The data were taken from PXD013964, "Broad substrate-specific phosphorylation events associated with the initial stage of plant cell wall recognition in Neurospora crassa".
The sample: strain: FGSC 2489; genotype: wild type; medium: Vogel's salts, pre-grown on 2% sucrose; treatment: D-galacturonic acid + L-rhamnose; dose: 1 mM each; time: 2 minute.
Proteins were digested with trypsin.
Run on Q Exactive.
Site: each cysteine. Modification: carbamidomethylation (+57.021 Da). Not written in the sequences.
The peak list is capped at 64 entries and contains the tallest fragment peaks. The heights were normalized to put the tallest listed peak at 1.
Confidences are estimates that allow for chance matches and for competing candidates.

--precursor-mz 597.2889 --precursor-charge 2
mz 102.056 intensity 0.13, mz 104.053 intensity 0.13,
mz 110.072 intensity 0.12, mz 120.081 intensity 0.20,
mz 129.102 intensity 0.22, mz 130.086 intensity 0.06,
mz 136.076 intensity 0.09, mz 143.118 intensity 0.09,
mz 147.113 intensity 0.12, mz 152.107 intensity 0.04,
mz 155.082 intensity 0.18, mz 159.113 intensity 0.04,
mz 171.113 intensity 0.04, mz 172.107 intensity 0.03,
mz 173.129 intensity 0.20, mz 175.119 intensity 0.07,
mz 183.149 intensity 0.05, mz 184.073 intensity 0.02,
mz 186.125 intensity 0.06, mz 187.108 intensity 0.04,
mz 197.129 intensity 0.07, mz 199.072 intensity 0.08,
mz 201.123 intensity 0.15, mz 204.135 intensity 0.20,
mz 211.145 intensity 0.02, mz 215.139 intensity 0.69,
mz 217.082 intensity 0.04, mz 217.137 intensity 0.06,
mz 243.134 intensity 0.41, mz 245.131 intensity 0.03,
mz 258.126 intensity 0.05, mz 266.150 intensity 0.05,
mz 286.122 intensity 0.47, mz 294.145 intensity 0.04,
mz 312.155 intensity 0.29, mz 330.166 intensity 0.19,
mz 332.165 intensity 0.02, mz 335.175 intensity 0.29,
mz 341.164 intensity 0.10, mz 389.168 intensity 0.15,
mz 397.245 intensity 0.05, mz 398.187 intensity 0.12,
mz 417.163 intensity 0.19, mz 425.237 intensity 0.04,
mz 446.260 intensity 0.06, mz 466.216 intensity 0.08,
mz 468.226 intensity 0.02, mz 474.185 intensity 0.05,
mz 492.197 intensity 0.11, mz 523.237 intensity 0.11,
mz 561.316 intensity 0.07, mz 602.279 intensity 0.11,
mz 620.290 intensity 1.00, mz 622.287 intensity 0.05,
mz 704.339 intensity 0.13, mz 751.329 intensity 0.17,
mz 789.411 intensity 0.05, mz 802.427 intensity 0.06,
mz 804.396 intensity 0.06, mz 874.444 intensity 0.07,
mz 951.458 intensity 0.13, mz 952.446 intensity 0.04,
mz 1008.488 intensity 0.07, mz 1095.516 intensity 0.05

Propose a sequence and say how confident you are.
1. LESLMPGMMGK 0.99

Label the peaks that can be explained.
147.113,y1
204.135,y2
335.175,y3
466.216,y4
523.237,y5
620.290,y6
751.329,y7
243.134,b2
330.166,b3
129.102,y1-H2O
130.086,y1-NH3
186.125,y2-H2O
187.108,y2-NH3
312.155,b3-H2O
425.237,b4-H2O
215.139,a2
155.082,internal PG
173.129,internal SL-CO
199.072,internal ES-H2O
201.123,internal SL
217.082,internal ES
217.137,internal LM-CO
245.131,internal LM
286.122,internal MPG
332.165,internal SLM
417.163,internal MPGM
474.185,internal PGMMG
102.056,immonium E
104.053,immonium M

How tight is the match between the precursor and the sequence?
Using the theoretical m/z of 597.2900, one obtains an error of -1.8 ppm.

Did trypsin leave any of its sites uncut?
Zero missed sites.